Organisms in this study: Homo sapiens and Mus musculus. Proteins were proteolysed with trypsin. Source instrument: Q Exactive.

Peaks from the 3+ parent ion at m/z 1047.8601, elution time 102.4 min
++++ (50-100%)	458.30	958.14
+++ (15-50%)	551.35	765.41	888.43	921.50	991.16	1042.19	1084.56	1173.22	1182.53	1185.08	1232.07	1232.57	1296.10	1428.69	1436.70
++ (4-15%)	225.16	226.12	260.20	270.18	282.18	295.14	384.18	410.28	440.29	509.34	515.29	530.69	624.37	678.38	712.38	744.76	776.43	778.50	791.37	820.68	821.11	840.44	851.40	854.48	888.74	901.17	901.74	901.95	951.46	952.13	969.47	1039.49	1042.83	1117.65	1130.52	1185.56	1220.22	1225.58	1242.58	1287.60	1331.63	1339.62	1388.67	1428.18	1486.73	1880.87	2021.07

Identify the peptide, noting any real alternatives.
{"GIVPLAKVDC(+57.02)TANTNTC(+57.02)NKYGVSGYPTLK": "almost certain, 99%"}

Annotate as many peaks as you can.
260.20 (y2) | 458.30 (y4) | 678.38 (y6) | 765.41 (y7) | 921.50 (y9) | 1084.56 (y10) | 1486.73 (y13) | 851.40 (y15++) | 901.95 (y16++) | 1182.53 (y21++) | 1232.07 (y22++) | 1296.10 (y23++) | 1331.63 (y24++) | 1436.70 (y26++) | 958.14 (y26+++) | 991.16 (y27+++) | 270.18 (b3) | 551.35 (b6) | 778.50 (b8) | 440.29 (y4-H2O) | 1287.60 (y23-NH3++) | 1428.18 (y26-NH3++) | 1130.52 (b21-H2O++) | 1042.19 (prec-NH3+++) | 282.18 (PLA internal) | 410.28 (PLAK internal) | 509.34 (PLAKV internal) | 624.37 (PLAKVD internal) | 1232.57 (y22++ iso1)